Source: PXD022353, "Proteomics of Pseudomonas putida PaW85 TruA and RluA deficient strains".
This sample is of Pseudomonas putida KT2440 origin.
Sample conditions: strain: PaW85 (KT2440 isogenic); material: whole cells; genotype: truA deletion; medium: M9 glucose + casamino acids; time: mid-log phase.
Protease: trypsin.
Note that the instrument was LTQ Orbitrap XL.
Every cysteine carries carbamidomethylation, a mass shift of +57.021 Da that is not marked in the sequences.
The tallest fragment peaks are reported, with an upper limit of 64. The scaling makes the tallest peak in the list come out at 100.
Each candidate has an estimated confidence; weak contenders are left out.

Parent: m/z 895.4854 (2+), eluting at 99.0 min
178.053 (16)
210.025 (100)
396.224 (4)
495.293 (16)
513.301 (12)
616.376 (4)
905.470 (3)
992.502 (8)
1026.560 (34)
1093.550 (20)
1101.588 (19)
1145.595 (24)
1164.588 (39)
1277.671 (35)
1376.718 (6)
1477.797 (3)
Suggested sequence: LAGATVIATSSSDAKLER
Certainty: very likely
Modified residues: none; Monoisotopic mass: 1788.9581 Da; Precursor error: -1.1 ppm; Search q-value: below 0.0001; Protein: Alcohol dehydrogenase, zinc-containing (PP_4760, Q88DR3); Protein positions: 182-199; Neutral mass: 1788.956 Da; Residues whose order the peaks leave open: L1-A4, T5-V6, S11-D13, A14-R18
Fragment matches:
178.053 (16) unassigned
210.025 (100) unassigned
396.224 (4) b5-H2O
495.293 (16) b6-H2O
513.301 (12) b6
616.376 (4) y5
905.470 (3) y8
992.502 (8) y9
1026.560 (34) unassigned
1093.550 (20) y10
1101.588 (19) unassigned
1145.595 (24) unassigned
1164.588 (39) y11
1277.671 (35) y12
1376.718 (6) unassigned
1477.797 (3) y14